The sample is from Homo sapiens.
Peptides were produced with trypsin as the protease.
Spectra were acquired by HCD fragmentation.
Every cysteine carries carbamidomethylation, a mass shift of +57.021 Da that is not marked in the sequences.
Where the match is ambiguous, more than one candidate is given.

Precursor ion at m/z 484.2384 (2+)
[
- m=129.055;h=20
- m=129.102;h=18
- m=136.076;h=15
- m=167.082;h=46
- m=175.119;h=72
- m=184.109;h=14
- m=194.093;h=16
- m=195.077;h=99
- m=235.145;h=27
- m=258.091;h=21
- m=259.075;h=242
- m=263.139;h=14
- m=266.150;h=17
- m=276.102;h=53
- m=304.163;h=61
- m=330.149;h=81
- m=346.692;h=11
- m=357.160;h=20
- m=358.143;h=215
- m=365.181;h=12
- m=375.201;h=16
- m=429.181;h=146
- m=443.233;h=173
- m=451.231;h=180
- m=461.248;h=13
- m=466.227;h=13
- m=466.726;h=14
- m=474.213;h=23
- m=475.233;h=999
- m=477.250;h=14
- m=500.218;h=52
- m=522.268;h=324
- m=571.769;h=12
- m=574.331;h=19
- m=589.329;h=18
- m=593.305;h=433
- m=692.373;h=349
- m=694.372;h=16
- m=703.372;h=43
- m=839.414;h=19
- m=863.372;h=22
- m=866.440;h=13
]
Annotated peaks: 175.119 = y1 +R; 304.163 = y2 +E; 451.231 = y3 +F; 522.268 = y4 +A; 593.305 = y5 +A; 692.373 = y6 +V; 346.692 = y6²⁺; 839.414 = y7 +M[Oxidation]; 276.102 = b2 +QM[Oxidation]; 258.091 = b2-H2O; 259.075 = b2-NH3; 357.160 = b3-H2O; 358.143 = b3-NH3; 429.181 = b4-NH3; 500.218 = b5-NH3; 475.233 = prec-H2O²⁺
Candidates:
1) QM[Oxidation]VAAFER [almost certain, 99%]
Theoretical neutral mass: 966.4593 Da | Error: +3.0 ppm | Precursor neutral mass: 966.462 Da